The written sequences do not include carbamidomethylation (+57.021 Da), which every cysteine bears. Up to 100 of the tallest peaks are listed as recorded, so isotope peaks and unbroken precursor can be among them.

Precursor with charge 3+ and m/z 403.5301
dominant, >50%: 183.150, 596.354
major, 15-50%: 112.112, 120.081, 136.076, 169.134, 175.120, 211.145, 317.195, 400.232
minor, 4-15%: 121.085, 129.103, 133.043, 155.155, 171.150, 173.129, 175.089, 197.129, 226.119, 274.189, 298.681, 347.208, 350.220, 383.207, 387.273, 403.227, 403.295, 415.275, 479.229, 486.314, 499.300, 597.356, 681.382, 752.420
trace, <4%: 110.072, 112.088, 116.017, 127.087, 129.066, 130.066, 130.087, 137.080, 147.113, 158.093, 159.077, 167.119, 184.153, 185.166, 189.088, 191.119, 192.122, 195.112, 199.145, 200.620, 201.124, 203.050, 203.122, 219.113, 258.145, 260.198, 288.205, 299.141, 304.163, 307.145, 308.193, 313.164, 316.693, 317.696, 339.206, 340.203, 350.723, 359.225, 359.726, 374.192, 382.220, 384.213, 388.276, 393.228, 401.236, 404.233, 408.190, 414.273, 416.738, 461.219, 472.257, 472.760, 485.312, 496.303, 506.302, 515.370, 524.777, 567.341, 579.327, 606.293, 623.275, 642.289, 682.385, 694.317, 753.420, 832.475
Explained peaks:
175.120,y1 +R
274.189,y2 +V
387.273,y3 +L
515.370,y4 +K
359.225,y5++ +W[Oxidation]
832.475,y6 +D
416.738,y6++
524.777,y8++ +SE
158.093,y1-NH3
472.257,y7-H2O++
133.043,a1
112.088,immonium R-NH3
359.726,y5++ isotope
388.276,y3 isotope
472.760,y7-H2O++ isotope
Proposed peptide: CSEDW[Oxidation]KLVR (low)

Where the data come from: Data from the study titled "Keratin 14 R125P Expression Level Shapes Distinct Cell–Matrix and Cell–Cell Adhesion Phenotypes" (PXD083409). Organism(s): Homo sapiens. Experimental condition: material: integrin adhesion complexes from keratinocytes; time: 72 h culture; extract: DTBP-crosslinked integrin adhesion complex isolation, in-gel trypsin digestion. Digestion enzyme: trypsin. The instrument was Q Exactive HF.